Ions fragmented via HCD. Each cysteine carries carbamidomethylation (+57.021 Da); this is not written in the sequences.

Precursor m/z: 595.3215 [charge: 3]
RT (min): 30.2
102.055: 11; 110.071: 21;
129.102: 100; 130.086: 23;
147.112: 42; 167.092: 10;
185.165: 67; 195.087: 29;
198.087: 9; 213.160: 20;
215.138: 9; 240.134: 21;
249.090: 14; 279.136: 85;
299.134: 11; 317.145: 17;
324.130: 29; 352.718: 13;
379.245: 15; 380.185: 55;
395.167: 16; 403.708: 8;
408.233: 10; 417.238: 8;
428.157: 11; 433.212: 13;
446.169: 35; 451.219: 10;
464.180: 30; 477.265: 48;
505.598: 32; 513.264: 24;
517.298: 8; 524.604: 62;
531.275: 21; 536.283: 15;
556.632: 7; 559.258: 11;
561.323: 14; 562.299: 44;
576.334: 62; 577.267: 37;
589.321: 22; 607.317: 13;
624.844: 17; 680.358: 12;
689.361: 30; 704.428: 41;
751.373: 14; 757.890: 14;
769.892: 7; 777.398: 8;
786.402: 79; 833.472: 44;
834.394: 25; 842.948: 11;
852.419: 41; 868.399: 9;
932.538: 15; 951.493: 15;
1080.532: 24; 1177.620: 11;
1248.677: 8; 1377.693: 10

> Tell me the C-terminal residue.
Lysine [K].

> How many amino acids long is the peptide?
It contains 18 residues.

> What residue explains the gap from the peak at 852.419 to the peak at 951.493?
Gap of 99.074 observed, consistent with residue mass 99.068 for valine (V).

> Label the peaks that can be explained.
- Imm-E, 102.055
- Imm-H, 110.071
- y1-H2O, 129.102
- y1-NH3, 130.086
- y1, 147.112
- internal-GH-CO, 167.092
- a2, 185.165
- internal-GH, 195.087
- b2, 213.160
- internal-ASGT, 317.145
- internal-GHE, 324.130
- y7++, 352.718
- internal-GHEA, 395.167
- y8-H2O++, 408.233
- y8++, 417.238
- y5, 477.265
- y15+++, 505.598
- y10++, 517.298
- y16+++, 524.604
- b5, 536.283
- y17+++, 562.299
- y6, 576.334
- y12++, 589.321
- b6, 607.317
- y13++, 624.844
- y14-H2O++, 680.358
- y14++, 689.361
- y7, 704.428
- b8, 751.373
- y15++, 757.890
- b16++, 769.892
- y16-H2O++, 777.398
- y16++, 786.402
- y8, 833.472
- y17++, 842.948
- b9, 852.419
- y9, 932.538
- b10, 951.493
- b11, 1080.532
- y13, 1248.677

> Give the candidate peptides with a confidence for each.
{"VLGHEASGTVEKVGSSVK": 0.99}